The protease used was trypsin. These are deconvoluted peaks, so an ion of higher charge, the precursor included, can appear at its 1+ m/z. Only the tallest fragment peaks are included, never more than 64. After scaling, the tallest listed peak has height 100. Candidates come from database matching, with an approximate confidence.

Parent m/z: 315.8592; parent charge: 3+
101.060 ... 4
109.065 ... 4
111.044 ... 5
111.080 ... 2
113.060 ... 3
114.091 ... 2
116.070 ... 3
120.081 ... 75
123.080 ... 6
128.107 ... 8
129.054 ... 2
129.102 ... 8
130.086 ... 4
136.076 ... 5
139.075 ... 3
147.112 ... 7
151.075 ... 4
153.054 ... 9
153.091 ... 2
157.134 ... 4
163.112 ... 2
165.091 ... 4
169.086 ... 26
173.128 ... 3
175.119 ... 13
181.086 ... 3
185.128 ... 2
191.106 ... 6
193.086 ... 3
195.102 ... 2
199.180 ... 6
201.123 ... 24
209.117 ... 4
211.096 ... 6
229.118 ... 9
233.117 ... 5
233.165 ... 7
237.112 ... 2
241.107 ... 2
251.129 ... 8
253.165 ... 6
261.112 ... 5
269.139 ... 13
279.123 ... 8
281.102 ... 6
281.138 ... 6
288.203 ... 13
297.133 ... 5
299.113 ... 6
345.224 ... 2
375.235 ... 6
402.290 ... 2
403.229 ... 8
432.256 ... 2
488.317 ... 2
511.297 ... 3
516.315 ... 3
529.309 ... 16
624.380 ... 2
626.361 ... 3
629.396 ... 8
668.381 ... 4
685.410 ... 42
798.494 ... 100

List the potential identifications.
1) FIRPSGLR | 99%

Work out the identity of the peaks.
120.08 = imm(F), 175.12 = y1, 233.17 = a2, 288.20 = y2, 345.22 = y3, 432.26 = y4, 511.30 = y5-H2O, 529.31 = y5, 668.38 = y6-NH3, 685.41 = y6, 798.49 = y7

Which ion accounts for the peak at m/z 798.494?
m/z 798.494 is labelled y7, which refers to the last 7 residues (IRPSGLR), charge 1+.

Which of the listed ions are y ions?
y1, y2, y3, y4, y5, y6 and y7.